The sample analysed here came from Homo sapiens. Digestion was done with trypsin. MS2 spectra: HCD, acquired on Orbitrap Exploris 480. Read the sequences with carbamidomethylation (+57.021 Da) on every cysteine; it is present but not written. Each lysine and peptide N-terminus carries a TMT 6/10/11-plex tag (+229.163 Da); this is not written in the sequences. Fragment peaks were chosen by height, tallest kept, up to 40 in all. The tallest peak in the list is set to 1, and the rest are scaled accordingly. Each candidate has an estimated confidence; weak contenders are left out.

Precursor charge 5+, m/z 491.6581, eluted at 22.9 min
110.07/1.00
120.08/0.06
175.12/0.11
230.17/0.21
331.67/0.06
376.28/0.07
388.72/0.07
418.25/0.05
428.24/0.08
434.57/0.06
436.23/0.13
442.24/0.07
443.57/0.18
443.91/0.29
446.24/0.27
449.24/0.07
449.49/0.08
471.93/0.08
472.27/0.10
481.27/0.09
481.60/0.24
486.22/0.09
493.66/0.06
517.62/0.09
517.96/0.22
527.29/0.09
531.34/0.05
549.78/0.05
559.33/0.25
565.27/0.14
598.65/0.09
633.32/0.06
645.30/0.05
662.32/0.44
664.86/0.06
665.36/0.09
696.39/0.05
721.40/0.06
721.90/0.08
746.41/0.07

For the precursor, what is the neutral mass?
By the relation M = (m/z − 1.00728) × 5, M is 2453.254 Da.

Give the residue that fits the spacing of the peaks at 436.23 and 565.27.
The spacing of 129.04 matches glutamate (E), whose residue mass is 129.04.

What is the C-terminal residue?
Arginine (R)

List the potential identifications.
SELHCDKLHVDPENFR (high, 99%)

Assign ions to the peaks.
175.12 = y(1) | 436.23 = y(3) | 565.27 = y(4) | 662.32 = y(5) | 331.67 = y(5)²⁺ | 446.24 = b(2) | 559.33 = b(3) | 696.39 = b(4) | 486.22 = b(6)²⁺ | 664.86 = b(7)²⁺ | 443.57 = b(7)³⁺ | 721.40 = b(8)²⁺ | 481.27 = b(8)³⁺ | 645.30 = y(5)-NH3 | 428.24 = b(2)-H2O | 418.25 = a(2) | 531.34 = a(3) | 633.32 = internal-CDK | 746.41 = internal-CDKL | 110.07 = imm. H | 120.08 = imm. F | 230.17 = intact tag | 443.91 = b(7)³⁺ 13C | 665.36 = b(7)²⁺ 13C | 721.90 = b(8)²⁺ 13C